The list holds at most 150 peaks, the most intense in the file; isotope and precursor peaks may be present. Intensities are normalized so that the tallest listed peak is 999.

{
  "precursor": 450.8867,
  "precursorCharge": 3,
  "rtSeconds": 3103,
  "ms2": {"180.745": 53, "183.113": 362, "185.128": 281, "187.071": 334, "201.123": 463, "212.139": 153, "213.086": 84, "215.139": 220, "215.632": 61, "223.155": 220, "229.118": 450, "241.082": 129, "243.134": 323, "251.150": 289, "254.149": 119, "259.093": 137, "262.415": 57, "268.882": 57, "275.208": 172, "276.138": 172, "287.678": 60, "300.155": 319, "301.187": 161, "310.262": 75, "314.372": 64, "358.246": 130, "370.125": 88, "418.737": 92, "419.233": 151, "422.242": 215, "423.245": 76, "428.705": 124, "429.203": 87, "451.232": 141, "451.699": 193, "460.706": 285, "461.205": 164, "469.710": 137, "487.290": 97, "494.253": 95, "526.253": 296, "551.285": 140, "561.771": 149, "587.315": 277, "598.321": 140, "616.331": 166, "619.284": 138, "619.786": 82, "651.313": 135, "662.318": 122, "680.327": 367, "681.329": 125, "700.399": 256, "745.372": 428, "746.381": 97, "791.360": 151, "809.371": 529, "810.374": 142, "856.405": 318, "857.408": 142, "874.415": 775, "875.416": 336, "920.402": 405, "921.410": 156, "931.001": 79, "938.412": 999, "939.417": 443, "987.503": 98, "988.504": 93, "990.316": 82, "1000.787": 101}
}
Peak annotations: y2 = 275.208 | y3 = 422.242 | y4 = 551.285 | y5 = 680.327 | y6 = 809.371 | y7 = 938.412 | y7++ = 469.710 | y8++ = 526.253 | y9++ = 561.771 | y10++ = 619.284 | b2 = 229.118 | b3 = 300.155 | y3-CH4SO = 358.246 | y4-CH4SO = 487.290 | y5-CH4SO = 616.331 | y5-H2O = 662.318 | y6-CH4SO = 745.372 | y6-H2O = 791.360 | y7-CH4SO = 874.415 | y7-H2O = 920.402 | y7-H2O++ = 460.706 | y8-CH4SO = 987.503 | y8-CH4SO++ = 494.253 | a2 = 201.123 | internal-AI = 185.128 | internal-DA = 187.071 | internal-IE-CO = 215.139 | internal-EE-H2O = 241.082 | internal-IE = 243.134 | internal-EE = 259.093 | internal-M(ox)K = 276.138 | y3 13C = 423.245 | y7-H2O++ 13C = 461.205 | y10++ 13C = 619.786 | y5 13C = 681.329 | y6-CH4SO 13C = 746.381 | y6 13C = 810.374 | y7-CH4SO 13C = 875.416 | y7-H2O 13C = 921.410 | y7 13C = 939.417 | y8-CH4SO 13C = 988.504
Top hit: LDAIEEEEM(ox)KK
How sure: very strong, 99%
Runners-up: none
Formula: C56H95N13O23S; Error: -0.1 ppm; Share of listed intensity explained: 71%; Cleavages seen: 9 of 10

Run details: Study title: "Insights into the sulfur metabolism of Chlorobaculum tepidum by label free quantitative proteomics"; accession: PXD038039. The sample comes from Chlorobaculum tepidum TLS. Digestion protease: trypsin. MS/MS fragmentation: HCD.